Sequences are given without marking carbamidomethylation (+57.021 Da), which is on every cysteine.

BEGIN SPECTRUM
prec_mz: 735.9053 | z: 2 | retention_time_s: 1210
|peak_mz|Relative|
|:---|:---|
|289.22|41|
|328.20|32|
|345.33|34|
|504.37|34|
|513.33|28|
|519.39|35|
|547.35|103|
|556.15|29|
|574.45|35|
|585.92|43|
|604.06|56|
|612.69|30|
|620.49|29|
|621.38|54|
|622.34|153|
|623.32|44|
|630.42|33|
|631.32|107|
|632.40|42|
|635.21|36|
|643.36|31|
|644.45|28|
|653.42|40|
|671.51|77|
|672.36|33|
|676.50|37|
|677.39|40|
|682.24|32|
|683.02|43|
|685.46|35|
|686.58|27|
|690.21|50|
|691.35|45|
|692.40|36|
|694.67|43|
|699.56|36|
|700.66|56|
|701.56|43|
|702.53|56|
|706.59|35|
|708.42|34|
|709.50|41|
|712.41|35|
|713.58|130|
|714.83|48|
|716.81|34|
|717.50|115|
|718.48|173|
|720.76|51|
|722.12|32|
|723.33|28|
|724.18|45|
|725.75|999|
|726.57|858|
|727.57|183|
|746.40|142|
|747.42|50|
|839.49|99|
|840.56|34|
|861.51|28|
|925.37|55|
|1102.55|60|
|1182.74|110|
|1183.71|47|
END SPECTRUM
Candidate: IVRGALDTAGVENR (prob. 50%)
Peaks accounted for:
289.22: y2
574.45: y5
708.42: b7-NH3
725.75: b7
746.40: y7
747.42: y7 M+1
861.51: y8
1102.55: y11
1182.74: b12
1183.71: b12 M+1

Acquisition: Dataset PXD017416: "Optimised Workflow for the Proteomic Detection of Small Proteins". Sample species: Bacillus subtilis subsp. subtilis str. 168. Sample details: strain: 168 trp+; material: cells (intracellular proteins); extract: Lys-C digest; method: LTQ Orbitrap Elite, CID. Fragment ions were generated by CID. Low-resolution MS/MS; allow 0.5 m/z on fragment masses.